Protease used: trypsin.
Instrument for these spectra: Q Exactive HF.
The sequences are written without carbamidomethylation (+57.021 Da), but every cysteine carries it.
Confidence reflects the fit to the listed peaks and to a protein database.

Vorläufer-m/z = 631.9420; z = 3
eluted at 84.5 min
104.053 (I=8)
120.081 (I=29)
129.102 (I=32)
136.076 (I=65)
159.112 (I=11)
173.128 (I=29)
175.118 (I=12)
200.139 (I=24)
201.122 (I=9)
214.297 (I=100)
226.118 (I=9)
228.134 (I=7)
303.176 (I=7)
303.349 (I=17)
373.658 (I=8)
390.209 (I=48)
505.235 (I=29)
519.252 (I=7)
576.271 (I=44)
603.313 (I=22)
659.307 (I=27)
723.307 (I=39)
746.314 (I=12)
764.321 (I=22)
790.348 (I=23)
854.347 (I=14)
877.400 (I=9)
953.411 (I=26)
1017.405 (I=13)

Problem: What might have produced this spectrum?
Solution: DKDGFNSIYMM[Oxidation]ADSGAR (prob. 0.98)

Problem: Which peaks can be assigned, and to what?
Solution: 104.053 imm(M), 120.081 imm(F), 136.076 imm(Y), 173.128 int. SI-CO, 175.118 y1+, 201.122 int. SI, 226.118 b2-H2O+, 303.176 y3+, 373.658 b7-H2O++, 390.209 y4+, 505.235 y5+, 576.271 y6+, 659.307 y7-CH4SO+, 723.307 y7+, 746.314 b7-H2O+, 764.321 b7+, 790.348 y8-CH4SO+, 854.347 y8+, 877.400 b8+, 953.411 y9-CH4SO+, 1017.405 y9+

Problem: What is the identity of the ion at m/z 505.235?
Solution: The peak at m/z 505.235 comes from y5+, that is, the last 5 residues (DSGAR), charge 1+.

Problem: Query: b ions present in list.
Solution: b7 and b8.

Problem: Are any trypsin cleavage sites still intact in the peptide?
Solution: 1 in total, after K2.